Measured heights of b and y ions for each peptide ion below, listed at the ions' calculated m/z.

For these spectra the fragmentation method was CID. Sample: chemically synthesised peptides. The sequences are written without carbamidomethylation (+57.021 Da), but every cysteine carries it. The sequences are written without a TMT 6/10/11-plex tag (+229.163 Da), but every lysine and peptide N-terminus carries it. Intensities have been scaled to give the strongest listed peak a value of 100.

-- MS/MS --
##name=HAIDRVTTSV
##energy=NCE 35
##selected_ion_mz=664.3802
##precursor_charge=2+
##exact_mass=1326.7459
m/e,rel_int,label
205.1183,2,y2
306.1660,2,y3
367.2291,49,b1
389.2087,1,y7++
407.2137,1,y4
411.7428,35,b5++
438.2662,47,b2
461.2770,11,b6++
481.2693,3,y9++
506.2820,1,y5
511.8009,24,b7++
551.3503,32,b3
562.3247,33,b8++
605.8407,52,b9++
666.3773,52,b4
777.4101,21,y7
822.4783,5,b5
890.4942,40,y8
921.5468,3,b6
961.5313,100,y9
1022.5944,3,b7
1123.6421,1,b8

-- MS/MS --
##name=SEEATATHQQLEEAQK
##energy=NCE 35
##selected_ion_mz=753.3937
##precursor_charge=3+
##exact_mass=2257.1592
m/e,rel_int,label
317.2022,1,b1
352.7107,2,y4++
376.2757,21,y1
446.2448,4,b2
504.3343,33,y2
528.7616,12,b8++
537.8033,20,y7++
575.2874,50,b3
592.7909,54,b9++
601.8326,19,y8++
646.3245,8,b4
656.8202,100,b10++
670.3620,16,y9++
704.4140,52,y4
713.3622,66,b11++
720.8859,11,y10++
777.8835,50,b12++
806.9282,2,y12++
818.4093,17,b6
833.4566,61,y5
842.4048,63,b13++
877.9233,43,b14++
906.9681,2,y14++
919.4570,29,b7
941.9526,28,b15++
946.5406,38,y6
971.4894,2,y15++
1056.5159,23,b8
1074.5992,23,y7
1184.5745,6,b9
1202.6578,11,y8
1339.7168,1,y9

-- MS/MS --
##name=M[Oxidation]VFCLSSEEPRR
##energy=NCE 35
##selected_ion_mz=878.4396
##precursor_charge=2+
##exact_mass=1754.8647
m/e,rel_int,label
428.2728,89,y3
557.3154,56,y4
773.3900,11,y6
783.3731,11,b4
791.3838,33,b11++
860.4221,100,y7
1199.5638,33,b8
1328.6064,100,b9
1379.6736,11,y11
1581.7603,78,b11

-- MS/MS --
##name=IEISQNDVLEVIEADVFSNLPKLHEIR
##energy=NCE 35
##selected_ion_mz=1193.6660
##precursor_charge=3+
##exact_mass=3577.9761
m/e,rel_int,label
343.2543,3,b1
417.2456,3,y3
472.2969,34,b2
512.8269,3,y6++
554.3045,14,y4
561.3533,33,y7++
585.3809,25,b3
617.8953,14,y8++
667.3886,9,y5
672.4130,13,b4
674.9167,6,y9++
718.4328,10,y10++
791.9670,19,y11++
800.4716,10,b5
841.5012,62,y12++
899.0146,15,y13++
914.5145,13,b6
934.5332,33,y14++
1024.6465,6,y6
1029.5414,56,b7
1055.5966,14,y16++
1105.1307,28,y17++
1121.6992,100,y7
1128.6099,51,b8
1169.6521,20,y18++
1226.1941,10,y19++
1234.7833,23,y8
1241.6938,27,b9
1275.7283,37,y20++
1333.2417,13,y21++
1348.8263,22,y9
1370.7365,44,b10
1390.2632,10,y22++
1435.8583,32,y10
1454.2925,8,y23++
1456.8047,35,b22++
1469.8049,38,b11
1497.8085,49,y24++
1513.3467,15,b23++
1554.3506,57,y25++
1581.8762,39,b24++
1582.8889,63,b12
1618.8718,53,y26++
1646.3975,18,b25++
1681.9951,22,y12
1702.9395,56,b26++
1711.9315,70,b13
1782.9686,10,b14
1797.0221,20,y13
1868.0592,15,y14
1897.9956,42,b15
1997.0640,25,b16